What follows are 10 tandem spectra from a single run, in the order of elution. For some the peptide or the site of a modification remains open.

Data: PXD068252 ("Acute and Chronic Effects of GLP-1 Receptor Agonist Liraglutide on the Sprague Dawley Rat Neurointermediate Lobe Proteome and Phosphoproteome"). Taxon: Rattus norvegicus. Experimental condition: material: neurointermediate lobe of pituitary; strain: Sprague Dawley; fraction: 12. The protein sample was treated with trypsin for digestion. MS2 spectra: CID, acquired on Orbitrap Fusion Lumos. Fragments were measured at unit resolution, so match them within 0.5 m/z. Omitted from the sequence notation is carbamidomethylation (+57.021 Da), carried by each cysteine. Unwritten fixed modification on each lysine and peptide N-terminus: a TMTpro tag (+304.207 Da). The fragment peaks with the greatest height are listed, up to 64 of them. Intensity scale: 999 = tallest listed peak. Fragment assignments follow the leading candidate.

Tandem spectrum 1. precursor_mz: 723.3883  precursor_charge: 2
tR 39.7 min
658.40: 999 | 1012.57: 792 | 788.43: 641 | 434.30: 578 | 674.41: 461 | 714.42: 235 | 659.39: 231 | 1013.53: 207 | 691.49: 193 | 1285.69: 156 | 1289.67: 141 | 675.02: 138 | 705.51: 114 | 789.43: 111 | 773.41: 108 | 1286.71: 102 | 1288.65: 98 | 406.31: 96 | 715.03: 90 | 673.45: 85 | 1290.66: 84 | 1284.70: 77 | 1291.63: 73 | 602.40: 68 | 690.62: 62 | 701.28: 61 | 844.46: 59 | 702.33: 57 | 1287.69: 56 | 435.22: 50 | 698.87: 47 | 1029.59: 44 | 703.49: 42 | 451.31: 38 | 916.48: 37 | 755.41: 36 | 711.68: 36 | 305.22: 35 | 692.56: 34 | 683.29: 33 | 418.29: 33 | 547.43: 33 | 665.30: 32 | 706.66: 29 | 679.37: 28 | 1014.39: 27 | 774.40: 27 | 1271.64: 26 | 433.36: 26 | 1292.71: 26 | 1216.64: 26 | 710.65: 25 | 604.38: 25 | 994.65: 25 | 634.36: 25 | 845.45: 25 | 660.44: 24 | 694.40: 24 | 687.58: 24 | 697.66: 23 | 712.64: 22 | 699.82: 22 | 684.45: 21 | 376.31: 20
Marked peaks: 658.40 -> y8, 773.41 -> y9 +N(deam), 844.46 -> y10 +A, 1012.57 -> y12 +PA, 434.30 -> b1 +E, 602.40 -> b3 +PA, 673.45 -> b4 +A, 788.43 -> b5 +N(deam), 845.45 -> b6 +G, 916.48 -> b7 +A, 1029.59 -> b8 +L, 1271.64 -> b12, 755.41 -> y9-H2O, 406.31 -> a1, 714.42 -> prec-H2O^2, 435.22 -> b1 isotope, 659.39 -> y8 isotope, 774.40 -> y9 isotope, 789.43 -> b5 isotope, 1013.53 -> y12 isotope
Peptide candidates:
#1 EPAAN(deam)GALGGGAR - near certain
Mods: deamidation on N5
Chemical formula: C54[13C]7H101N17[15N]2O21
Theoretical neutral mass: 1444.7595 Da
Intensity explained: 62%

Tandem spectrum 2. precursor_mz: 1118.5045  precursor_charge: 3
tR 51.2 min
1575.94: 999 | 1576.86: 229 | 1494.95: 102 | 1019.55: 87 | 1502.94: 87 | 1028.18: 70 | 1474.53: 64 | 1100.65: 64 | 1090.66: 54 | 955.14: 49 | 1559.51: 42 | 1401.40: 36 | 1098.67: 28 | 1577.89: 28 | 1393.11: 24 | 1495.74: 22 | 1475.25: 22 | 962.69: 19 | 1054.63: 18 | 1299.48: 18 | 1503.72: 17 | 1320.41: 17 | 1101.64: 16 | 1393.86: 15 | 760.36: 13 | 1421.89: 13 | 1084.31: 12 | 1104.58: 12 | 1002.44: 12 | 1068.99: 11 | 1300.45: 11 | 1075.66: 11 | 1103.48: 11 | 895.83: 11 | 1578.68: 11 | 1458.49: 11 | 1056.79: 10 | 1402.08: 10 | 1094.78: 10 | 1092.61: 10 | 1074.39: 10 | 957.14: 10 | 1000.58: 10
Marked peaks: 1090.66 -> a6
Peptide candidates:
#1 DYERSYHQAYEPDYEGRYSPSYDR selected as M+3 - toss-up
#2 CQSPLEELCPPSFCSNGGHCSVQVSGR - long shot
#3 DYERSYHQ(deam)AYEPDYEGRYSPSYDR selected as M+2 - long shot

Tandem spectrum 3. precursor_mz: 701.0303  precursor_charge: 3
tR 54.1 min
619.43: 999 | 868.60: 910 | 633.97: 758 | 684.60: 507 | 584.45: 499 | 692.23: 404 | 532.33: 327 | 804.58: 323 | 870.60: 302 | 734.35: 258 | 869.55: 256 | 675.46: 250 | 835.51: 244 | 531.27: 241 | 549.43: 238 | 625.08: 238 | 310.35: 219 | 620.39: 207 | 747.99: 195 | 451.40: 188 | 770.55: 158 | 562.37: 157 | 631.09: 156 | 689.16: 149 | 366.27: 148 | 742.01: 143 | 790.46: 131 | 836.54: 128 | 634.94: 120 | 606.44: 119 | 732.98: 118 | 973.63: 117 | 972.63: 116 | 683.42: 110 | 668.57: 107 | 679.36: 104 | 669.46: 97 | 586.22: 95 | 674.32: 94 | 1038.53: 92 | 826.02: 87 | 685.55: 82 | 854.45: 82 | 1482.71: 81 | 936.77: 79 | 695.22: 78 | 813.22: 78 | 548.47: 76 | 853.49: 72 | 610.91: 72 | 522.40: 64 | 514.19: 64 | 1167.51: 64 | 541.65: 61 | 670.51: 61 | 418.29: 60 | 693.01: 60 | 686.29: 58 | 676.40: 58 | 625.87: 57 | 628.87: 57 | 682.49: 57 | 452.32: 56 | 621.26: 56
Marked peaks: 451.40 -> y1 +K, 522.40 -> y2 +A, 619.43 -> y3 +P, 310.35 -> y3^2, 835.51 -> y5 +TD, 418.29 -> y5^2, 532.33 -> y7^2 +EV, 813.22 -> y12^2, 853.49 -> b5, 1038.53 -> b7 +GQ, 1167.51 -> b8 +E, 584.45 -> b8^2, 633.97 -> b9^2 +V, 684.60 -> b10^2 +T, 1482.71 -> b11 +D, 742.01 -> b11^2, 790.46 -> b12^2 +P, 826.02 -> b13^2 +A, 854.45 -> y13-H2O^2, 732.98 -> b11-H2O^2, 625.08 -> y9^2 or b9-H2O^2, 675.46 -> y10^2 or b10-H2O^2, 734.35 -> y4 or b4-H2O, 695.22 -> prec-H2O^3, 452.32 -> y1 isotope, 620.39 -> y3 isotope, 836.54 -> y5 isotope
Peptide candidates:
#1 ATDCTGQEVTDPAK - near certain
Mods: only the fixed ones
Chemical formula: C75[13C]14H147N19[15N]4O32S
Theoretical neutral mass: 2100.0654 Da
Intensity explained: 52%

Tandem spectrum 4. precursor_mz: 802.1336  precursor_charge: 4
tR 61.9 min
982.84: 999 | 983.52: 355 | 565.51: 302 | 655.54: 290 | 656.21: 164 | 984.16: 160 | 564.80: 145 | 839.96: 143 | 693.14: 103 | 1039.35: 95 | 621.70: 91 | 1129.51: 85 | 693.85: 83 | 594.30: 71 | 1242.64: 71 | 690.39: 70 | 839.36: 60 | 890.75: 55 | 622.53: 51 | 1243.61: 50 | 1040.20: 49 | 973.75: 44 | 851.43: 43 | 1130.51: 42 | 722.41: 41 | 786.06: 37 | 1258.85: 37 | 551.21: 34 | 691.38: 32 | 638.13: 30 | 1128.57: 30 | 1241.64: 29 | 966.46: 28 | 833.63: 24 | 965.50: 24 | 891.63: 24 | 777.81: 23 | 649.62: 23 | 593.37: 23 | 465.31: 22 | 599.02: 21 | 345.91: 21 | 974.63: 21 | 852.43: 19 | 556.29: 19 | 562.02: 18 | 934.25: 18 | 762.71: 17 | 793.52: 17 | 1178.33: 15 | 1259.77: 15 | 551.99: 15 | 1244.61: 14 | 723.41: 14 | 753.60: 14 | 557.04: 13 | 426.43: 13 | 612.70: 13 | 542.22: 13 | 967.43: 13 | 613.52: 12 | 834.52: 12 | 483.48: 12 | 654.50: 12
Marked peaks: 690.39 -> y7, 345.91 -> y7^2, 890.75 -> y14^2, 982.84 -> y16^2 +PS, 655.54 -> y16^3, 1039.35 -> y17^2 +L, 693.14 -> y17^3, 465.31 -> b1 +C, 722.41 -> b3 +QE, 851.43 -> b4 +E, 965.50 -> b5 +N, 1128.57 -> b6 +Y, 564.80 -> b6^2, 1241.64 -> b7 +L, 621.70 -> b7^2, 565.51 -> a2, 691.38 -> y7 isotope, 723.41 -> b3 isotope, 852.43 -> b4 isotope
Peptide candidates:
#1 CQEENYLPSPCQSGQKPCGSGGR selected as M+1 - long shot
#2 CQEEN(deam)YLPSPCQSGQKPCGSGGR - long shot
#3 CQEENYLPSPCQ(deam)SGQKPCGSGGR - long shot
#4 CQ(deam)EENYLPSPCQSGQKPCGSGGR - long shot

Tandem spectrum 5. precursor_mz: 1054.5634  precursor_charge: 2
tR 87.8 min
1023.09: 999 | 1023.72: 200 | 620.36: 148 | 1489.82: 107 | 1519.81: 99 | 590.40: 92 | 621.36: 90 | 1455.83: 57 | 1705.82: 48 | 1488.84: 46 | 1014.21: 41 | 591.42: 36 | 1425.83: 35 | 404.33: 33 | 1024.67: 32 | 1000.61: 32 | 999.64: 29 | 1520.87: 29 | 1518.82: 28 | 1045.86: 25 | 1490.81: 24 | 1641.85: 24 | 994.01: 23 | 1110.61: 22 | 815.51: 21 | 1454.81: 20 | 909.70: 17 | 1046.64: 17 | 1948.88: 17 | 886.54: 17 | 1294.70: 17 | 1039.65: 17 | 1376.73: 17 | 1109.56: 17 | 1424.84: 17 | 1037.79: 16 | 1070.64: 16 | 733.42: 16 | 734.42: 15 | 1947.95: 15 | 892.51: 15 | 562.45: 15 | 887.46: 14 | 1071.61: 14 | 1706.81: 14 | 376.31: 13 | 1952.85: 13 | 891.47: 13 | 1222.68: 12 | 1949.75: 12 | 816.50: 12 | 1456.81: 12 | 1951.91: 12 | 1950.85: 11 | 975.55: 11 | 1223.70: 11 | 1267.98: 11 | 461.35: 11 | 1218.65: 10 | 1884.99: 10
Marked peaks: 620.36 -> y6, 733.42 -> y7 +I, 1518.82 -> y15, 404.33 -> b1 +V, 461.35 -> b2 +G, 590.40 -> b3 +E, 815.51 -> b5 +PQ, 886.54 -> b6 +A, 999.64 -> b7 +L, 1488.84 -> b12, 591.42 -> b3 isotope, 816.50 -> b5 isotope
Peptide candidates:
#1 VGEPQALAM(ox)SAIPGAGYR - very likely
Mods: oxidation on M9
Chemical formula: C86[13C]7H151N23[15N]2O28S
Theoretical neutral mass: 2107.1057 Da
Intensity explained: 17%

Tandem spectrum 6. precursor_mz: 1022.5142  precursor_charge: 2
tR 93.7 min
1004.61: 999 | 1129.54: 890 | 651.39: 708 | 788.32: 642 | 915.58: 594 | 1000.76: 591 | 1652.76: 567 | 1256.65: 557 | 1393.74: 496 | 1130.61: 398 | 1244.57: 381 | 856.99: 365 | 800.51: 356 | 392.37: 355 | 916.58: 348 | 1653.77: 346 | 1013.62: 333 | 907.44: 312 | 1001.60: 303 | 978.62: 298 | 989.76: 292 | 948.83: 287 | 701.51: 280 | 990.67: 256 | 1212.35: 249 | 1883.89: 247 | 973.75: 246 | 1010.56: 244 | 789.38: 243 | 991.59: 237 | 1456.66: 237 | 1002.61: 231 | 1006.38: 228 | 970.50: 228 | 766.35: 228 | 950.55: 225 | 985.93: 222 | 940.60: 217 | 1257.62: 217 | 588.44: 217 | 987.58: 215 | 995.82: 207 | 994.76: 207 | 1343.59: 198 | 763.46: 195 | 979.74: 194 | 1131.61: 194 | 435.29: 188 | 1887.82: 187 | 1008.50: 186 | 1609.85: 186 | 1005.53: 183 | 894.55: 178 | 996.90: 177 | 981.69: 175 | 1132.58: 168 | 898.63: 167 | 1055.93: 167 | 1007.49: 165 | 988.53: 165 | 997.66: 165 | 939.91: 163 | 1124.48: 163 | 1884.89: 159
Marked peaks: 435.29 -> y3 +PYR, 651.39 -> y5 +SE, 766.35 -> y6 +D, 1129.54 -> y9 +SFE, 1244.57 -> y10 +D, 1343.59 -> y11 +V, 1456.66 -> y12 +L, 1652.76 -> y14 +PV, 392.37 -> b1 +S, 588.44 -> b3 +PV, 701.51 -> b4 +L, 800.51 -> b5 +V, 915.58 -> b6 +D, 1393.74 -> b10, 1609.85 -> b12 +SE, 1013.62 -> prec-H2O^2, 916.58 -> b6 isotope, 1130.61 -> y9 isotope, 1653.77 -> y14 isotope
Peptide candidates:
#1 SPVLVDSFEDSEPYR - near certain
Mods: only the fixed ones
Chemical formula: C85[13C]7H139N19[15N]2O31
Theoretical neutral mass: 2043.0121 Da
Intensity explained: 38%

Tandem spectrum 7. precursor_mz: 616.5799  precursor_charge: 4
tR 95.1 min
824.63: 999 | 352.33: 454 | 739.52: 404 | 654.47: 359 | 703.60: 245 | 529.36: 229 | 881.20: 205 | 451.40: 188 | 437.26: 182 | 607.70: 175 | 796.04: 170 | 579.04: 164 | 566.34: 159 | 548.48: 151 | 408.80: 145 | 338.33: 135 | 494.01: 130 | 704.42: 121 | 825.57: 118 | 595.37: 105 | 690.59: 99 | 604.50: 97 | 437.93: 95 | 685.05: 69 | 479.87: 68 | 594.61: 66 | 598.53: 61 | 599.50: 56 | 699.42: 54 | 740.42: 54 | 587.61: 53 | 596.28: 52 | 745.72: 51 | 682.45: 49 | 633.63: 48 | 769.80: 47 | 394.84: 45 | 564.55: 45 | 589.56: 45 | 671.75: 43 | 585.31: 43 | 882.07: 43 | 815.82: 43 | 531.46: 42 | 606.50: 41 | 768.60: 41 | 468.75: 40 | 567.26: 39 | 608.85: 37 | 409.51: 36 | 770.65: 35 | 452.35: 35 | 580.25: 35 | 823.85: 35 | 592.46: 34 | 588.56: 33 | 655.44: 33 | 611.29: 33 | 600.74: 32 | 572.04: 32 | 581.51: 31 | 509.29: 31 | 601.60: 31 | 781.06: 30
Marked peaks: 451.40 -> y1 +K, 682.45 -> y3 +AC, 654.47 -> y8^2, 739.52 -> y10^2 +AV, 796.04 -> y11^2 +I, 824.63 -> y12^2 +G, 881.20 -> y13^2 +I, 509.29 -> b2 +GF, 566.34 -> b3 +G, 352.33 -> b4^2 +H, 408.80 -> b5^2 +I, 437.26 -> b6^2 +G, 494.01 -> b7^2 +I, 529.36 -> b8^2 +A, 579.04 -> b9^2 +V, 548.48 -> y6^2 or b3-H2O, 452.35 -> y1 isotope, 567.26 -> b3 isotope
Peptide candidates:
#1 GFGHIGIAVPDVYEACK plus a sodium ion in place of a proton (+21.982 Da), site not determined - very likely

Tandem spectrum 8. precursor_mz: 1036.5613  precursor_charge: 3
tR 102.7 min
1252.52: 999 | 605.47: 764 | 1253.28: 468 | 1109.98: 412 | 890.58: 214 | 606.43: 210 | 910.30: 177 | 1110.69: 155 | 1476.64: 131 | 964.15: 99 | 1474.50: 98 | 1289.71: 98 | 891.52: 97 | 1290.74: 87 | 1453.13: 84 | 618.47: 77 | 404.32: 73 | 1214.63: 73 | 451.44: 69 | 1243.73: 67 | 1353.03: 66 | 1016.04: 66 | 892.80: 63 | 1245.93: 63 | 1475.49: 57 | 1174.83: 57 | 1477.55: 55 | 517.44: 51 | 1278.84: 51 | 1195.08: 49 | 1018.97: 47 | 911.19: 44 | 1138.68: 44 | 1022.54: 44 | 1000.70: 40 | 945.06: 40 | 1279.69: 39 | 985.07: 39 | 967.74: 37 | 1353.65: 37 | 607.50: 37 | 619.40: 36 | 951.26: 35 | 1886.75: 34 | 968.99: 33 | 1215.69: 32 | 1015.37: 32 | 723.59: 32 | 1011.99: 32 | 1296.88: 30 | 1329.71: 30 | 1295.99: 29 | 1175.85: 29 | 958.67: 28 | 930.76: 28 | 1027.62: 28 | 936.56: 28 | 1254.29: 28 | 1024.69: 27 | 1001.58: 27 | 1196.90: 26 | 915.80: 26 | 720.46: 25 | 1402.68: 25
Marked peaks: 451.44 -> y1 +K, 605.47 -> y3 +PG, 720.46 -> y4 +D, 890.58 -> y6 +GL, 1278.84 -> y9 +SWD, 910.30 -> y14^2, 967.74 -> y15^2 +N(deam), 1245.93 -> y20^2, 1353.03 -> y22^2 +LT, 404.32 -> b1 +V, 517.44 -> b2 +L, 618.47 -> b3 +T, 1174.83 -> b8, 1289.71 -> b9 +N(deam), 723.59 -> b10^2 +R, 915.80 -> b14^2, 1109.98 -> b17^2 +SWD, 1252.52 -> b20^2 +GLD, 606.43 -> y3 isotope, 619.40 -> b3 isotope, 891.52 -> y6 isotope, 1175.85 -> b8 isotope, 1279.69 -> y9 isotope, 1290.74 -> b9 isotope
Peptide candidates:
#1 VLTPTQVMN(deam)RPSSISWDGLDPGK - very likely
Mods: deamidation on N9
Chemical formula: C125[13C]14H225N31[15N]4O42S
Theoretical neutral mass: 3106.6618 Da
Intensity explained: 62%

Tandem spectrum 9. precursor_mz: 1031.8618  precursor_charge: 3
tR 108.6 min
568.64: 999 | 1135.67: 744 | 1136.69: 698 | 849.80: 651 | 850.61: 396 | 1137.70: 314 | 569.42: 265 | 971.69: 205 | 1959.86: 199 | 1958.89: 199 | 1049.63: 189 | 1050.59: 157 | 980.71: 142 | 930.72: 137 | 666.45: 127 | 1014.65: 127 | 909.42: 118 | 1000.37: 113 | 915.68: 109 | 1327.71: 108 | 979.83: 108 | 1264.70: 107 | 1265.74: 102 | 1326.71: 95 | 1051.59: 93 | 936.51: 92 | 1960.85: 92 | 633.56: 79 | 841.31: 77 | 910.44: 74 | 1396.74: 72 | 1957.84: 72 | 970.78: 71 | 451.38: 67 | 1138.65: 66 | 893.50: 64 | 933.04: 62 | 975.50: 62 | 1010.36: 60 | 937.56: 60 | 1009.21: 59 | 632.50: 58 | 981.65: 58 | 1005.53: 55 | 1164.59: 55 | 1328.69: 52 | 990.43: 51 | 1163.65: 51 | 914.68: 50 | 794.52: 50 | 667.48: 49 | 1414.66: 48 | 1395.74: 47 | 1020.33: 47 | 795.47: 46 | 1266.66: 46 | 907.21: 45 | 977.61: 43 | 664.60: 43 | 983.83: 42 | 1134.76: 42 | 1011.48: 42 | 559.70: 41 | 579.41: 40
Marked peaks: 451.38 -> y1 +K, 579.41 -> y2 +Q, 666.45 -> y3 +S, 794.52 -> y4 +Q, 1135.67 -> y7 +PPF, 568.64 -> y7^2, 1264.70 -> y8 +E, 936.51 -> b6, 1049.63 -> b7 +I, 1163.65 -> b8 +N, 1326.71 -> b9 +Y, 849.80 -> b13^2, 1957.84 -> b15 +ME, 979.83 -> b15^2, 1396.74 -> b10-NH3, 667.48 -> y3 isotope, 937.56 -> b6 isotope, 1050.59 -> b7 isotope, 1265.74 -> y8 isotope
Peptide candidates:
#1 LGCSDVINYSGNLMEPPFQSQK selected as M+1 - toss-up
#2 LGCSDVIN(deam)YSGNLMEPPFQSQK - long shot

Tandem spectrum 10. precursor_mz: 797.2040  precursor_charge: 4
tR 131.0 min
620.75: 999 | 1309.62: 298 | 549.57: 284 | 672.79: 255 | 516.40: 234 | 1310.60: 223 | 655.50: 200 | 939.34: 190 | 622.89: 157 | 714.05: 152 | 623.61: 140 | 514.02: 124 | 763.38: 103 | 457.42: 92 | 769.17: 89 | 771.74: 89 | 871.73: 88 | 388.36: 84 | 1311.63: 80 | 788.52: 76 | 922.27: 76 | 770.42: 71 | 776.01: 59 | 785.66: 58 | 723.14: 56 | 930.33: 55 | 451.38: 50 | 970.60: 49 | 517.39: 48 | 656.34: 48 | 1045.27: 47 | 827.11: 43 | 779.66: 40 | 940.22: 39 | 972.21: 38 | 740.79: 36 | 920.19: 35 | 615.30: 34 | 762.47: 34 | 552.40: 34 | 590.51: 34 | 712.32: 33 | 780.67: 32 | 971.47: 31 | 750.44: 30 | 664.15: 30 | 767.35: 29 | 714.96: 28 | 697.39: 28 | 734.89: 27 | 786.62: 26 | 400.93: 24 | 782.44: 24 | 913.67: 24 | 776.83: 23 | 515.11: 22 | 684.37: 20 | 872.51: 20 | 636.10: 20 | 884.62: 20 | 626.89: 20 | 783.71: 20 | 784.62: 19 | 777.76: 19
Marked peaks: 1309.62 -> y12, 655.50 -> y12^2, 871.73 -> y13^2 +K, 590.51 -> b3 +TLA, 913.67 -> b6 +PLL, 457.42 -> b6^2, 514.02 -> b7^2 +L, 622.89 -> b9^2 +AF, 939.34 -> b12^2 +VTK, 782.44 -> b5-H2O, 549.57 -> y10^2 or b8^2, 1310.60 -> y12 isotope
Peptide candidates:
#1 TLAPLLLAFVTKPN(deam)GALESCSFAR - toss-up